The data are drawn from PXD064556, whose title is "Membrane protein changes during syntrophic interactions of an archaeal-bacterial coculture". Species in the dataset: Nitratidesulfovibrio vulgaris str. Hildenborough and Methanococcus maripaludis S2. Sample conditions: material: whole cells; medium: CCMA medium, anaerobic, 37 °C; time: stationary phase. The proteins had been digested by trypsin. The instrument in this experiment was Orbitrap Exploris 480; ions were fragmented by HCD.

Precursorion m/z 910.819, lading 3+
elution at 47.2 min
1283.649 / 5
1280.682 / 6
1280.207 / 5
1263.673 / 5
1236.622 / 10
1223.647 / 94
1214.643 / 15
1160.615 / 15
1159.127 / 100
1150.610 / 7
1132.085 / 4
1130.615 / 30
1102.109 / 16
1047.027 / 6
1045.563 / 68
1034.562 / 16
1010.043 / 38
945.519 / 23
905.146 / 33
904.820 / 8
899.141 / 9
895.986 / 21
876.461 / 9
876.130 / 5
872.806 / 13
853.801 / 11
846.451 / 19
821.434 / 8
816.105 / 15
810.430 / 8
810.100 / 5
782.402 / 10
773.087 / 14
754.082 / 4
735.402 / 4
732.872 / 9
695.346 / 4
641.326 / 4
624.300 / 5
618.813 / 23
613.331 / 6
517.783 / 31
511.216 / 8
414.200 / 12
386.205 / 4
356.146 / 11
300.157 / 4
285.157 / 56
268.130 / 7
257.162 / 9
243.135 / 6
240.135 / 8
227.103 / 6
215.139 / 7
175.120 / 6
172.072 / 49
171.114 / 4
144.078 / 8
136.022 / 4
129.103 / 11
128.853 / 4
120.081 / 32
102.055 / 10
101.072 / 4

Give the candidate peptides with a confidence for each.
NGLEGGLAEVVKVLDSDGRPTPFFGR
Chance of being right: 99%

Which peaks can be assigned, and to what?
175.120 (y1 +R), 821.434 (y7), 1034.562 (y9 +GR), 517.783 (y9^2), 1236.622 (y11 +SD), 618.813 (y11^2), 732.872 (y13^2 +LD), 782.402 (y14^2 +V), 846.451 (y15^2 +K), 895.986 (y16^2 +V), 945.519 (y17^2 +V), 1010.043 (y18^2 +E), 1045.563 (y19^2 +A), 1102.109 (y20^2 +L), 1130.615 (y21^2 +G), 1159.127 (y22^2 +G), 1223.647 (y23^2 +E), 816.105 (y23^3), 853.801 (y24^3 +L), 872.806 (y25^3 +G), 172.072 (b2 +NG), 285.157 (b3 +L), 414.200 (b4 +E), 641.326 (b7 +GGL), 1214.643 (y23-18^2), 268.130 (b3-17), 511.216 (b6-17), 624.300 (b7-17), 695.346 (b8-17), 1150.610 (b12-17), 144.078 (a2), 257.162 (a3), 386.205 (a4), 613.331 (a7), 904.820 (p-18^3), 905.146 (p-17^3), 171.114 (internal-GL), 215.139 (internal-LE-28), 243.135 (internal-LE), 300.157 (internal-GLE), 102.055 (E immonium), 120.081 (F immonium)